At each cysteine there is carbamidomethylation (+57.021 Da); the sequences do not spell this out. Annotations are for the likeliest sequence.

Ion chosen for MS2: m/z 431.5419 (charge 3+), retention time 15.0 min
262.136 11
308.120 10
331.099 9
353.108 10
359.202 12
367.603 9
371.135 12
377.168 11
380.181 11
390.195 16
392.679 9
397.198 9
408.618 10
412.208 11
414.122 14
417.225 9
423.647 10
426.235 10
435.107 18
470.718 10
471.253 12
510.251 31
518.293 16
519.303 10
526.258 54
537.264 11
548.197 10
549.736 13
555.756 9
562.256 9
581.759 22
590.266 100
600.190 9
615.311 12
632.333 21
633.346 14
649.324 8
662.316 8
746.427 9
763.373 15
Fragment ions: y2+ at 262.136, y3+ at 390.195, y8++ at 510.251, y4+ at 518.293, b4+ at 548.197, y9-NH3++ at 581.759, y9++ at 590.266, y5-NH3+ at 615.311, y5+ at 632.333
Call: ICCNINKQDK
ID confidence: confident
Modifications: only the fixed ones | Formula: C51H89N17O18S2 | Precursor error: +2.0 ppm | Share of listed intensity explained: 39% | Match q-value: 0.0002 | Precursor neutral mass: 1291.604 Da | Stretches of unproven order: C3-N4, D9-K10

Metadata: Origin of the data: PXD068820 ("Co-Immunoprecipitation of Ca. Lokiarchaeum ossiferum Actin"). The biological material was derived from Candidatus Lokiarchaeum ossiferum. The study asks which proteins interact with the archaeal actin homologue (Lokiactin) in the Asgard archaeon Candidatus Lokiarchaeum ossiferum, as part of work on actin-dependent protrusion dynamics and crawling motility. Formaldehyde-crosslinked enrichment cultures were lysed, and Lokiactin complexes were immunoprecipitated with an anti-Lokiactin antibody, with IgG beads as the negative control, in replicate pull-downs. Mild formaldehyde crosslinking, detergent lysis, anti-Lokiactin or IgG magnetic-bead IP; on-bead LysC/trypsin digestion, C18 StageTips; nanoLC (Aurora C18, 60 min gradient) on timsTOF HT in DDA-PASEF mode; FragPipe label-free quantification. Conditions of this sample: material: formaldehyde-crosslinked cell lysate; treatment: anti-Lokiactin antibody pull-down; extract: immunoprecipitation, on-bead digest. The digesting enzyme was trypsin. Measurements were performed with timsTOF HT as the instrument.